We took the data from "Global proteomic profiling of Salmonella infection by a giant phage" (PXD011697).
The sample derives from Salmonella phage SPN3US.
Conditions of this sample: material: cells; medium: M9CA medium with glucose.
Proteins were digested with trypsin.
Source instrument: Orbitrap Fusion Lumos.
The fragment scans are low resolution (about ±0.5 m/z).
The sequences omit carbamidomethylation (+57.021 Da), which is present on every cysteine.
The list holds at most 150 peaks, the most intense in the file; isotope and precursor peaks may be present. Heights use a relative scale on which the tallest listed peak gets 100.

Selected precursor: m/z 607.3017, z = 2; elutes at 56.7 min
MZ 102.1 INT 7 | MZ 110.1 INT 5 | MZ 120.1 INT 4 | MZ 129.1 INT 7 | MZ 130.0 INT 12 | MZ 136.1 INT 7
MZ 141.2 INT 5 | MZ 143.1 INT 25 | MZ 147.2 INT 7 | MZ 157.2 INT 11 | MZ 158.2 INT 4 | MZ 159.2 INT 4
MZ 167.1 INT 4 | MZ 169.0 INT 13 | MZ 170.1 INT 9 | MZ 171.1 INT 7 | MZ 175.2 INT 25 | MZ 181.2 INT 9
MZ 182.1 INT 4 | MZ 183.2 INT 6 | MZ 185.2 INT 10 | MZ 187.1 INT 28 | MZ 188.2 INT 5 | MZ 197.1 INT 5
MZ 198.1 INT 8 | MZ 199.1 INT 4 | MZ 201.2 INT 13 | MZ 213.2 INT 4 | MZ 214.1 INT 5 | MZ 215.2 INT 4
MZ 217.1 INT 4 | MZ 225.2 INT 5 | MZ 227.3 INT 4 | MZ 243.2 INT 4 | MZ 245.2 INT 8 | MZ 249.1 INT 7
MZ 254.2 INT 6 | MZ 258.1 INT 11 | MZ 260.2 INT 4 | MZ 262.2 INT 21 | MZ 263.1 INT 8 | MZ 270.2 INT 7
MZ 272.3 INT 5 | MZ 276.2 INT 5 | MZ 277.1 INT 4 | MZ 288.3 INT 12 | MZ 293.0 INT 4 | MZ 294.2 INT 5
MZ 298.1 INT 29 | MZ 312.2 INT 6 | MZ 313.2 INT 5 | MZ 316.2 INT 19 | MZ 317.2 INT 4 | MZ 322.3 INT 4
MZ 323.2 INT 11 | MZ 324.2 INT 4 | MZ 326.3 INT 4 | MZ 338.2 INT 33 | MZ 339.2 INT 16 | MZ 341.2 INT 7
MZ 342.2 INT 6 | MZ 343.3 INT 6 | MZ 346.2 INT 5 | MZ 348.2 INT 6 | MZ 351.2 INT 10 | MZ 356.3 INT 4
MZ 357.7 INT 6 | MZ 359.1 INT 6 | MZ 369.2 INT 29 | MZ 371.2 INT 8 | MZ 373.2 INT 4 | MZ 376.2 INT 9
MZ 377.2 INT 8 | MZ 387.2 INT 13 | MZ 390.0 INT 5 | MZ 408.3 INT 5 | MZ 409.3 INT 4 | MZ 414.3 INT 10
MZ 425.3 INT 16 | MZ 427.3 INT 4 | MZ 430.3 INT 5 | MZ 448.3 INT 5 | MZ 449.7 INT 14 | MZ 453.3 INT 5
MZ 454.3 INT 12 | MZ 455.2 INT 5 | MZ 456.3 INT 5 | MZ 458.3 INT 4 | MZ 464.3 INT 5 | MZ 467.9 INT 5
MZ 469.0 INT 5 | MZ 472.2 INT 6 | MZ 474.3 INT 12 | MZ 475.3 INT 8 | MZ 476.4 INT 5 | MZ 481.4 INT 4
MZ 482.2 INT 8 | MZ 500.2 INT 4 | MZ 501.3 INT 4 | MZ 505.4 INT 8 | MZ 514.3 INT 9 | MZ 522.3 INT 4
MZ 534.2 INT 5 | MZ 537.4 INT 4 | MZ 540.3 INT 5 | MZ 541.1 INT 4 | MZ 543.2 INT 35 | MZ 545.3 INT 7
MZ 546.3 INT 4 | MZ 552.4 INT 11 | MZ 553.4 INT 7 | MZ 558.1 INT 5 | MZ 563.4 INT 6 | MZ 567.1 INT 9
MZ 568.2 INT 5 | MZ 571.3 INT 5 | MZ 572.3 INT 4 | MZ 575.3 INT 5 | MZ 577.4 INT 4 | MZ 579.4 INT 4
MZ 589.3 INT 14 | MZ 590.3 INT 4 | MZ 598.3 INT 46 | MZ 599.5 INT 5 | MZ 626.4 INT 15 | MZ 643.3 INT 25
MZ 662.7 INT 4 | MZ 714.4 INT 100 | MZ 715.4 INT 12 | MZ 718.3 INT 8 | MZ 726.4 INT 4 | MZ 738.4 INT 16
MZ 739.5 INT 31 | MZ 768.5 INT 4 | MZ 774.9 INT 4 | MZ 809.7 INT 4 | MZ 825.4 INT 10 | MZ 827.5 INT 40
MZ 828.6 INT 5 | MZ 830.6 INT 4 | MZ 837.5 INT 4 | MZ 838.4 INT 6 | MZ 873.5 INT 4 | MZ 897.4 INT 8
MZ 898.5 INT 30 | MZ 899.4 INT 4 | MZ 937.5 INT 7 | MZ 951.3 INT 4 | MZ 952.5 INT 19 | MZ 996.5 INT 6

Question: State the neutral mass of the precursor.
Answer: 1212.589 Da, where the mass equals 2 times (m/z − 1.00728).

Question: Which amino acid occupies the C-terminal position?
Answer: That is arginine (R).

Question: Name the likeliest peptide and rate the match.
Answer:
1. EGEAIAW[+31.9898]HLR [good, 90%]

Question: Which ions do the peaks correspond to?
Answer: 102.1 is a1, 110.1 is immonium H, 157.2 is y1-H2O, 159.2 is a2, 169.0 is b2-H2O, 175.2 is y1, 187.1 is b2, 270.2 is y2-H2O, 288.3 is y2, 298.1 is b3-H2O, 316.2 is b3, 369.2 is b4-H2O, 387.2 is b4, 414.3 is y6(2+), 425.3 is y3, 449.7 is y7(2+), 482.2 is b5-H2O, 500.2 is b5, 514.3 is y8(2+), 543.2 is y9(2+), 571.3 is b6, 598.3 is p-H2O(2+), 626.4 is y4-NH3, 643.3 is y4, 714.4 is y5, 715.4 is y5+i, 827.5 is y6, 828.6 is y6+i, 898.5 is y7, 899.4 is y7+i

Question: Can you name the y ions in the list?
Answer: y1, y2, y3, y4, y5, y6, y7, y8 and y9.

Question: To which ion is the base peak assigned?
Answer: You are looking at y5 at m/z 714.4, which corresponds to the last 5 residues (AWHLR), charge 1+.

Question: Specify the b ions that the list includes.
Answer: b2, b3, b4, b5 and b6.

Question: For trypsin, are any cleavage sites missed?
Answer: Missed cleavages: none.